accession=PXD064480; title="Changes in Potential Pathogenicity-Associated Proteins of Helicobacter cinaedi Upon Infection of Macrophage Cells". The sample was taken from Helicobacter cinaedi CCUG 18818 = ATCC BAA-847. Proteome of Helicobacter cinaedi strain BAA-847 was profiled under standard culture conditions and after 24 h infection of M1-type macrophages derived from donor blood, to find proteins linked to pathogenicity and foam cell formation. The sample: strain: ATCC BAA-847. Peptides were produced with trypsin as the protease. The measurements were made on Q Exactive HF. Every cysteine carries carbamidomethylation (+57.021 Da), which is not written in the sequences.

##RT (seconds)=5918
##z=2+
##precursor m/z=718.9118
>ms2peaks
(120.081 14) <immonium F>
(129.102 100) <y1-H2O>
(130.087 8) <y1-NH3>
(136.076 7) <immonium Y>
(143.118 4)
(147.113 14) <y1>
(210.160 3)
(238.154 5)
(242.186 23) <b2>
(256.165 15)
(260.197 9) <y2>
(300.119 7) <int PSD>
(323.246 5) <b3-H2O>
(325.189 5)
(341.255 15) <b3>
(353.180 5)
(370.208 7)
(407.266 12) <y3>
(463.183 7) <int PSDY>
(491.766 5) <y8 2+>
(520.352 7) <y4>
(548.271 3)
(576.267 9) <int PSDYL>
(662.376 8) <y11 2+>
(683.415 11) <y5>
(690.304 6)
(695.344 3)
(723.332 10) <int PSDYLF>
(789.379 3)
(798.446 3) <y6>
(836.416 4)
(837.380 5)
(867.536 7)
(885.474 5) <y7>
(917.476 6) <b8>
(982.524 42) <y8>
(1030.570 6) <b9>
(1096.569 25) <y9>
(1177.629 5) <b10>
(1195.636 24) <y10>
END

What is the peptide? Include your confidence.
IKVNPSDYLFLK (prob. 99%)

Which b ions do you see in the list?
b2, b3, b8, b9 and b10.